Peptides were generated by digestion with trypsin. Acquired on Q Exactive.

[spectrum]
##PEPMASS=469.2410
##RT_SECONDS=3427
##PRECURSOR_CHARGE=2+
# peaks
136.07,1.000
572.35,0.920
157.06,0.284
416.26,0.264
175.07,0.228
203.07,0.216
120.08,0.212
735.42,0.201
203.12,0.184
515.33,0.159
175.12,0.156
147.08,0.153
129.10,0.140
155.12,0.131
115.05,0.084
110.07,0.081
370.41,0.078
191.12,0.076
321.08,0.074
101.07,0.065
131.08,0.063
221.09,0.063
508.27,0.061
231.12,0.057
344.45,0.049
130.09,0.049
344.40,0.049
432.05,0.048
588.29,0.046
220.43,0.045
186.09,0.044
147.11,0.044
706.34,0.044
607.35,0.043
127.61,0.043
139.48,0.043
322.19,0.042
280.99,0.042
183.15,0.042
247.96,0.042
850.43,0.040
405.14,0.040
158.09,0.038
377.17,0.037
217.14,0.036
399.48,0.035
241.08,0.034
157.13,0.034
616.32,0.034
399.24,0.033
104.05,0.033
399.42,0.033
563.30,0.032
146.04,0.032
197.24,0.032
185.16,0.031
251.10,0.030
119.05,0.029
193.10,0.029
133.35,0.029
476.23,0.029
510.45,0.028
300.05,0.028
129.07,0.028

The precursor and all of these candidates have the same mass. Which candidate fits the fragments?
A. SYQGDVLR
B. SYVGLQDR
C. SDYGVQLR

Answer: C

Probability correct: 0.99
Peaks accounted for:
101.07 imm(Q)
136.07 imm(Y)
158.09 y1-17
175.07 a2
175.12 y1
193.10 internal YG-28
203.07 b2
221.09 internal YG
399.24 y3-17
405.14 b4-18
416.26 y3
515.33 y4
572.35 y5
735.42 y6
850.43 y7